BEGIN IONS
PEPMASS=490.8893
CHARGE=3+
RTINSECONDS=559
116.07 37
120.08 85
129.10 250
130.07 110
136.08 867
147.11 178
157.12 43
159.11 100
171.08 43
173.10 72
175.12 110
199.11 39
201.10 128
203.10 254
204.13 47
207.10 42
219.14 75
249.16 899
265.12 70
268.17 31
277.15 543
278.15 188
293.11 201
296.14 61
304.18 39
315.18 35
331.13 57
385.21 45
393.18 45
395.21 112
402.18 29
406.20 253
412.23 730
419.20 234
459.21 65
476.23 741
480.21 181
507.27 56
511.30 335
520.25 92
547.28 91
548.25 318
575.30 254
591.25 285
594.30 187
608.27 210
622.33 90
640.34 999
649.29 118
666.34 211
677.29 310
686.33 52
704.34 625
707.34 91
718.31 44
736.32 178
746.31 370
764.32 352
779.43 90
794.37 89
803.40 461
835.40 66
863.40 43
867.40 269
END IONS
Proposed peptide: RFDEESVQSDMK
Match confidence: high, 99%
Mass error: +0.3 ppm; Matched intensity: 28%; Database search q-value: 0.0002; Precursor neutral mass: 1469.646 Da; Residues whose order the peaks leave open: R1-F2, M11-K12
Annotated peaks:
120.08 → Imm-F
129.10 → y1-H2O
201.10 → b3-H2O++
278.15 → y2
304.18 → b2
331.13 → QSD internal
393.18 → y3
402.18 → b3-NH3
419.20 → b3
480.21 → y4
520.25 → a4
548.25 → b4
591.25 → y5-NH3
608.27 → y5
649.29 → a5
677.29 → b5
707.34 → y6
736.32 → a6
746.31 → b6-H2O
764.32 → b6
794.37 → y7
835.40 → a7
863.40 → b7

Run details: For digestion, trypsin was used.